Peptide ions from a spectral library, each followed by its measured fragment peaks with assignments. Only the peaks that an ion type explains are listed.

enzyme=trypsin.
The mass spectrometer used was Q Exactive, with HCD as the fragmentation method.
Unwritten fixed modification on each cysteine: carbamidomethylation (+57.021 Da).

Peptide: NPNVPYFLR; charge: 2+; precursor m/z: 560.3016
86.10 100 immonium L/I
120.08 20 immonium F
136.08 14 immonium Y
158.09 4 y_1-NH3
175.12 24 y_1
184.11 4 a_2
195.08 12 b_2-NH3
212.10 36 b_2
288.20 8 y_2
309.12 10 b_3-NH3
311.17 8 int. PNV
326.14 7 b_3
348.20 16 y_5^2
397.22 4 a_4
408.19 6 b_4-NH3
425.21 4 b_4
598.33 5 y_4
695.38 77 y_5
794.45 17 y_6
908.50 10 y_7
ID confidence: 99%

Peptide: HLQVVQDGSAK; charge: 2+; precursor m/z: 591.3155
84.08 9 immonium K-NH3
86.10 5 immonium L/I
110.07 66 immonium H
129.10 13 y_1-H2O
130.09 6 y_1-NH3
147.11 15 y_1
200.14 2 y_2-H2O
218.15 10 y_2
223.15 70 a_2
228.13 1 int. QV
242.15 3 int. LQ
244.09 1 int. QD
251.15 100 b_2
305.18 2 y_3
343.16 1 int. VQD
344.19 2 y_4-H2O
361.20 22 b_3-H2O
362.20 23 y_4
379.21 11 b_3
477.23 9 y_5
478.28 13 b_4
577.34 10 b_5
582.31 16 p-H2O^2
587.28 2 y_6-H2O
588.26 2 y_6-NH3
605.28 10 y_6
704.35 20 y_7
803.42 27 y_8
820.42 10 b_7
877.45 2 b_8
913.46 8 y_9-H2O
914.45 23 y_9-NH3
931.48 69 y_9
964.47 6 b_9
1017.50 2 b_10-H2O
1044.56 25 y_10
ID confidence: 99%

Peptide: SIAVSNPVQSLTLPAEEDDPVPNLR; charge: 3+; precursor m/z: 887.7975
187.11 4 int. VS
187.14 4 int. LT-CO
197.13 6 int. PV
201.12 20 b_2
215.14 4 int. LT
272.16 26 b_3
288.20 7 y_2
298.14 12 int. PAE
325.19 13 int. PVQ
343.23 5 a_4
371.23 12 b_4
412.22 5 int. PVQS
427.18 11 int. PAEE
499.30 71 y_4
542.21 9 int. PAEED
554.29 6 b_6-H2O
572.30 5 b_6
657.23 27 int. PAEEDD
667.32 6 y_12-H2O^2
676.33 58 y_12^2
695.42 77 y_6
732.87 8 y_13^2
733.37 9 y_13^2+i
810.44 22 y_7
878.47 5 b_9-H2O
896.48 7 b_9
925.47 18 y_8
965.51 7 b_10-H2O
983.51 5 b_10
1054.51 16 y_9
1179.64 14 b_12-H2O
1183.56 13 y_10
1254.59 10 y_11
1292.72 7 b_13-H2O
1293.69 10 b_13-NH3
1351.64 100 y_12
1464.73 6 y_13
1565.77 11 y_14
ID confidence: 99%